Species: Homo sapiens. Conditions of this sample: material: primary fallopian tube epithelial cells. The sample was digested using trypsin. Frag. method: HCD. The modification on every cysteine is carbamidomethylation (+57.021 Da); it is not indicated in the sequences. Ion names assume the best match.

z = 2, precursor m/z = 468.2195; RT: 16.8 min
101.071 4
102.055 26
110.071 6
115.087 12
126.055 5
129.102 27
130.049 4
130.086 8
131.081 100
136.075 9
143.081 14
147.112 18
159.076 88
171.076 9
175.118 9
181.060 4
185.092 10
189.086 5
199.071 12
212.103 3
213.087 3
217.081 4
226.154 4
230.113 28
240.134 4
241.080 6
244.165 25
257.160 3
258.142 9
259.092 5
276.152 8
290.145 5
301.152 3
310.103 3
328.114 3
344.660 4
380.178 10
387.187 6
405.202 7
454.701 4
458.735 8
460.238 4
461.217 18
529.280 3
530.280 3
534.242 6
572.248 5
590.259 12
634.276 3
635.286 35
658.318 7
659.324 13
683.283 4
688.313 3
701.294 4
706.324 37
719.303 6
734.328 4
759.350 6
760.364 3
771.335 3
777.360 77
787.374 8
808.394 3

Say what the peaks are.
102.055 [Imm-E], 115.087 [internal AA-CO], 129.102 [y1-H2O], 130.086 [y1-NH3], 131.081 [a2], 143.081 [internal AA], 147.112 [y1], 159.076 [b2], 212.103 [b3-H2O], 230.113 [b3], 241.080 [internal EE-H2O], 258.142 [y2-H2O], 259.092 [internal EE], 276.152 [y2], 301.152 [b4], 344.660 [y6-H2O²⁺], 380.178 [y7-H2O²⁺], 387.187 [y3-H2O], 534.242 [y4], 635.286 [y5], 688.313 [y6-H2O], 706.324 [y6], 759.350 [y7-H2O], 777.360 [y7]

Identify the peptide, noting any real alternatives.
SAAATEEEK, probability 99%

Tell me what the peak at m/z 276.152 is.
At m/z 276.152 the ion is y2, which denotes the last 2 residues (EK), charge 1+.

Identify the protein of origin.
ATP-dependent RNA helicase DHX29 (DHX29, Q7Z478), residues 347 to 355.